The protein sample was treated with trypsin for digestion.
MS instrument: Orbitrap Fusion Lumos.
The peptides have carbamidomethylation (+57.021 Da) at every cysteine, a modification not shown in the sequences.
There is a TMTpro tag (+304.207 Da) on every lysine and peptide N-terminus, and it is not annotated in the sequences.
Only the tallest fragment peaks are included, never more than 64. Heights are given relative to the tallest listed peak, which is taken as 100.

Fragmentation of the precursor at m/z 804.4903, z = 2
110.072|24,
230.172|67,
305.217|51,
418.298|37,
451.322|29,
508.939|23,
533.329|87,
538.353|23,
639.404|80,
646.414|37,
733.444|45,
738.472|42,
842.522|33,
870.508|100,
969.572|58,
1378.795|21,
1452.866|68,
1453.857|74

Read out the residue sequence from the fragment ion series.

From precursor m/z 804.4903 and charge 2+, the neutral mass comes to 1606.966 Da.

y ions, from the C-terminus, starting at water plus a proton (19.018):
y1 451.322: +432.304 = K(+304.21)
y2 538.353: +87.031 = S
y3 639.404: +101.051 = T
y4 738.472: +99.068 = V
Subtracting the last y ion from MH+: 869.50 = an unread stretch

Starting from a proton (1.007), the b series reads from the N-terminus:
b1 418.298: +417.291 = L/I with the terminal +304.21
b2 533.329: +115.031 = D
b3 646.414: +113.085 = L/I
b4 733.444: +87.030 = S
b5 870.508: +137.064 = H
b6 969.572: +99.064 = V
(MH+ - H2O) less the final b ion: 620.39 = an unread stretch

The matched peptide is IDLSHVTSK, calculated mass 1606.954 Da. Telling L from I takes more than these masses.

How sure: 99%
Ions assigned:
870.508	b5
533.329	b2
639.404	y3
969.572	b6
305.217	tag ion
733.444	b4
738.472	y4
418.298	b1
646.414	b3
451.322	y1
110.072	immonium H
538.353	y2